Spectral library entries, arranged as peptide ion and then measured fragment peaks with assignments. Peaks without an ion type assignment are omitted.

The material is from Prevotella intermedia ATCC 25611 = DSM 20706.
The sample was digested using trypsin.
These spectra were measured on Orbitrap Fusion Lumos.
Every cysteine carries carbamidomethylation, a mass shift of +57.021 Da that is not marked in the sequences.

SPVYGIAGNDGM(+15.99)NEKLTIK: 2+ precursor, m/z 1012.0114
mz=129.102, height=372, label=y1-H2O
mz=136.076, height=314, label=imm. Y
mz=147.113, height=189, label=y1
mz=157.097, height=213, label=a2
mz=185.092, height=1000, label=b2
mz=256.166, height=132, label=a3
mz=260.197, height=175, label=y2
mz=284.161, height=649, label=b3
mz=405.212, height=142, label=int(YGIA)
mz=447.223, height=121, label=b4
mz=476.250, height=151, label=a5
mz=504.246, height=924, label=b5
mz=599.321, height=102, label=b6-H2O
mz=602.424, height=106, label=y5
mz=617.328, height=145, label=b6
mz=985.566, height=108, label=y9-CH4SO
mz=1271.665, height=95, label=y12-CH4SO
mz=1335.661, height=206, label=y12
mz=1342.695, height=293, label=y13-CH4SO
mz=1406.688, height=197, label=y13
mz=1576.813, height=111, label=y15
Chance of being right: 99%

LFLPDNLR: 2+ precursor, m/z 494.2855
mz=86.096, height=333, label=imm. L/I
mz=120.080, height=471, label=imm. F
mz=175.118, height=93, label=y1
mz=233.164, height=721, label=a2
mz=261.159, height=501, label=b2
mz=307.666, height=238, label=y5++
mz=364.207, height=56, label=y6++
mz=402.245, height=191, label=y3
mz=517.273, height=92, label=y4
mz=597.300, height=48, label=y5-NH3
mz=614.325, height=1000, label=y5
mz=727.409, height=485, label=y6
mz=874.475, height=73, label=y7
Chance of being right: 99%

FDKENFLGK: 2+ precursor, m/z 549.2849
mz=84.081, height=320, label=imm. K-NH3
mz=86.097, height=745, label=imm. L/I
mz=120.081, height=1000, label=imm. F
mz=129.103, height=910, label=y1-H2O
mz=130.087, height=170, label=y1-NH3
mz=147.114, height=286, label=y1
mz=171.114, height=101, label=int(LG)
mz=186.125, height=126, label=y2-H2O
mz=204.136, height=401, label=y2
mz=235.110, height=158, label=a2
mz=244.131, height=155, label=int(DK)
mz=317.221, height=127, label=y3
mz=418.241, height=340, label=y7++
mz=467.245, height=87, label=y8-NH3++
mz=475.755, height=473, label=y8++
mz=578.337, height=115, label=y5
mz=707.379, height=425, label=y6
mz=835.475, height=226, label=y7
mz=950.502, height=341, label=y8
Chance of being right: 99%

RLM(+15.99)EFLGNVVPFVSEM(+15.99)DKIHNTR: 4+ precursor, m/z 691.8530
mz=120.080, height=62, label=imm. F
mz=172.071, height=53, label=int(GN)
mz=217.133, height=179, label=int(PF-CO)
mz=245.128, height=221, label=int(PF)
mz=344.196, height=84, label=int(VPF)
mz=390.209, height=72, label=y3
mz=489.247, height=55, label=b8++
mz=527.268, height=209, label=y4
mz=530.596, height=144, label=y13+++
mz=538.781, height=207, label=b9++
mz=546.270, height=75, label=b4
mz=591.796, height=50, label=y10-CH4SO++
mz=623.795, height=84, label=y10++
mz=640.351, height=100, label=y5
mz=641.333, height=87, label=y11-CH4SO++
mz=673.329, height=173, label=y11++
mz=714.864, height=64, label=y12-CH4SO++
mz=715.365, height=67, label=y12-CH4SO++ iso1
mz=746.863, height=131, label=y12++
mz=763.390, height=510, label=y13-CH4SO++
mz=768.445, height=114, label=y6
mz=786.383, height=53, label=y13-H2O++
mz=786.883, height=70, label=y13-NH3++
mz=795.389, height=1000, label=y13++
mz=806.420, height=146, label=b6
mz=844.923, height=77, label=y14++
mz=863.443, height=146, label=b7
mz=883.472, height=68, label=y7
mz=913.487, height=81, label=b8-CH4SO
mz=966.507, height=61, label=y8-CH4SO
mz=977.485, height=647, label=b8
mz=1012.554, height=55, label=b9-CH4SO
mz=1048.558, height=128, label=a9
mz=1076.552, height=330, label=b9
mz=1111.625, height=48, label=b10-CH4SO
mz=1175.620, height=105, label=b10
mz=1182.582, height=127, label=y10-CH4SO
mz=1246.579, height=107, label=y10
mz=1281.649, height=45, label=y11-CH4SO
Chance of being right: 99%

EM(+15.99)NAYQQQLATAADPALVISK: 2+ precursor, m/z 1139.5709
mz=136.075, height=93, label=imm. Y
mz=147.112, height=79, label=y1
mz=169.096, height=71, label=int(PA)
mz=234.144, height=236, label=y2
mz=257.124, height=87, label=int(QQ)
mz=259.074, height=156, label=b2-H2O
mz=277.085, height=119, label=b2
mz=282.181, height=205, label=int(PAL)
mz=284.123, height=76, label=int(ADP)
mz=292.129, height=82, label=int(YQ)
mz=347.228, height=278, label=y3
mz=373.117, height=562, label=b3-H2O
mz=381.249, height=312, label=int(PALV)
mz=385.183, height=74, label=int(QQQ)
mz=391.127, height=123, label=b3
mz=397.208, height=107, label=int(DPAL)
mz=444.154, height=539, label=b4-H2O
mz=446.297, height=264, label=y4
mz=462.165, height=238, label=b4
mz=494.334, height=90, label=int(PALVI)
mz=559.380, height=108, label=y5
mz=607.218, height=104, label=b5-H2O
mz=727.470, height=1000, label=y7
mz=842.496, height=135, label=y8
mz=913.534, height=140, label=y9
mz=984.570, height=125, label=y10
mz=1085.619, height=162, label=y11
mz=1156.654, height=228, label=y12
mz=1269.736, height=114, label=y13
Chance of being right: 99%